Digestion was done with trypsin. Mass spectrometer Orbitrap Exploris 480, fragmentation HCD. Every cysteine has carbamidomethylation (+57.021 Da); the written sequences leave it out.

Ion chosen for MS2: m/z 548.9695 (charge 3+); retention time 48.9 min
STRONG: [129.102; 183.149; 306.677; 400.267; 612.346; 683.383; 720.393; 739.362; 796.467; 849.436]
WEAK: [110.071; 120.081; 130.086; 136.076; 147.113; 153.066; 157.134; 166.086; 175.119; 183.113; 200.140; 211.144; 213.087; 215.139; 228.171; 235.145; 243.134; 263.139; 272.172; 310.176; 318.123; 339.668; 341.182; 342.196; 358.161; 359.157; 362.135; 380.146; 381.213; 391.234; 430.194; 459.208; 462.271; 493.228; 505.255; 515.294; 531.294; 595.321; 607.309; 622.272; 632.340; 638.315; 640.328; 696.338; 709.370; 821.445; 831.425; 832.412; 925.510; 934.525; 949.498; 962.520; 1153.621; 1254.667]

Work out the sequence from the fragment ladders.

Precursor m/z = 548.9695, charge = 3+, neutral mass = 1643.887 Da.

Stepping through the y ions from the C-terminus, beginning from water plus a proton (19.018):
y1 175.119: +156.101 = R
y2 272.172: +97.053 = P
y3 400.267: +128.095 = K
y4 515.294: +115.027 = D
y5 612.346: +97.052 = P
y6 683.383: +71.037 = A
y7 796.467: +113.084 = L/I
y8 925.510: +129.043 = E
y10 1153.621: +228.111 = a gap consistent with D + L/I, or E + V, or M + P
y11 1254.667: +101.046 = T
The whole peptide (MH+) lies 390.23 above the last y ion, matching a stretch of undetermined residues

b series, N-terminal residue first, counted from a proton (1.007):
b2 228.171: +227.164 = a gap consistent with K + V
b3 391.234: +163.063 = Y
b5 607.309: +216.075 = a gap consistent with D + T, or E + S
b6 720.393: +113.084 = L/I
b7 849.436: +129.043 = E
b8 962.520: +113.084 = L/I

Between the cleavages of b 607.309 and y 1153.621, by the precursor mass: 115.03 = D

Result: <gap 227.164>YTDLELAPDKPR, incomplete where a mass is shown. Read L as L or I.

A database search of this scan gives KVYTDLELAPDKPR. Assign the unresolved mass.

KV weighs 227.163, for the gap of 227.164.
Peptide mass: 1643.888 Da (calculated).

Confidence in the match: very high
Peak identities: 136.076: immonium Y, 175.119: y(1), 211.144: b(2)-17, 213.087: internal PD, 215.139: internal LE-28, 228.171: b(2), 235.145: internal VY-28, 243.134: internal LE, 263.139: internal VY, 272.172: y(2), 306.677: y(5)^2, 341.182: internal PDK, 342.196: y(6)^2, 358.161: internal DLE, 362.135: internal YTD-18, 380.146: internal YTD, 391.234: b(3), 400.267: y(3), 459.208: internal TDLE, 493.228: internal YTDL, 515.294: y(4), 595.321: y(5)-17, 607.309: b(5), 612.346: y(5), 683.383: y(6), 709.370: y(12)^2, 720.393: b(6), 796.467: y(7), 821.445: a(7), 831.425: b(7)-18, 832.412: b(7)-17, 849.436: b(7), 925.510: y(8), 934.525: a(8), 962.520: b(8), 1153.621: y(10), 1254.667: y(11)